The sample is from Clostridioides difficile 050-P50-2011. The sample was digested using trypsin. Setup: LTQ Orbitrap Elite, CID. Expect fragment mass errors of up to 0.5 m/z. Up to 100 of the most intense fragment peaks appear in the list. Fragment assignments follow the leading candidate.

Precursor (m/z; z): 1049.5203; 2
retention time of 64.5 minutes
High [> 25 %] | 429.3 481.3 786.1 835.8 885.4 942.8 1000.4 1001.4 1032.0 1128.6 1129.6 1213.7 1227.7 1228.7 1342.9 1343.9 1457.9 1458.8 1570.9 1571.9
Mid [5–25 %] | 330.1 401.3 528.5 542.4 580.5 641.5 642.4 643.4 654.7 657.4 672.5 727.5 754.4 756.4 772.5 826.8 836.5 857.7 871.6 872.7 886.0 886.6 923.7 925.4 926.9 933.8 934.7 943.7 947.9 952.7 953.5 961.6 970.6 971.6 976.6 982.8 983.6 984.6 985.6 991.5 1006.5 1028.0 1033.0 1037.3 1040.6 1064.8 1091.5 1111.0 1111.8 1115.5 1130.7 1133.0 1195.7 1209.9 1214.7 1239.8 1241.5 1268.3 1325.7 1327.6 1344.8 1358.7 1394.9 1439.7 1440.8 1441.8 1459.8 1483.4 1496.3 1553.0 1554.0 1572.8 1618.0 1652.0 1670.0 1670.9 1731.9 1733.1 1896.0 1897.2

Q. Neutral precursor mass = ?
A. 2097.026 Da. Working: subtract the proton mass 1.00728 from the m/z, then multiply by 2.

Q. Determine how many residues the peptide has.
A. 19 residues in total.

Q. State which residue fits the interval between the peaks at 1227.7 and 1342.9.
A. Taking the difference yields 115.2, in agreement with aspartate (D), residue mass 115.0.

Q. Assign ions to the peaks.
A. {"481.3": "y4", "580.5": "y5 +V", "727.5": "y6 +F", "1128.6": "y10", "1227.7": "y11 +V", "1342.9": "y12 +D", "1457.9": "y13 +D", "1570.9": "y14 +I", "786.1": "y14++", "1670.0": "y15 +V", "942.8": "y17++ +DV", "330.1": "b3 +VDD", "429.3": "b4 +V", "641.5": "b6 +VI", "756.4": "b7 +D", "871.6": "b8 +D", "970.6": "b9 +V", "1213.7": "b11 +KD", "1731.9": "b16", "976.6": "b18++ +YG", "1325.7": "y12-NH3", "1195.7": "b11-H2O", "401.3": "a4", "885.4": "y8 or y16++", "1000.4": "y9 or y18++", "1040.6": "prec-H2O++", "872.7": "b8 13C", "1129.6": "y10 13C", "1214.7": "b11 13C", "1228.7": "y11 13C", "1343.9": "y12 13C", "1458.8": "y13 13C", "1571.9": "y14 13C", "1670.9": "y15 13C"}

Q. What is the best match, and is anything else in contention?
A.
  VDDVVIDDVKDGTFVNYGK, firm

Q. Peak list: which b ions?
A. b3, b4, b6, b7, b8, b9, b11, b16 and b18.

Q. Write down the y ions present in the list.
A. y4, y5, y6, y10, y11, y12, y13, y14, y15 and y17.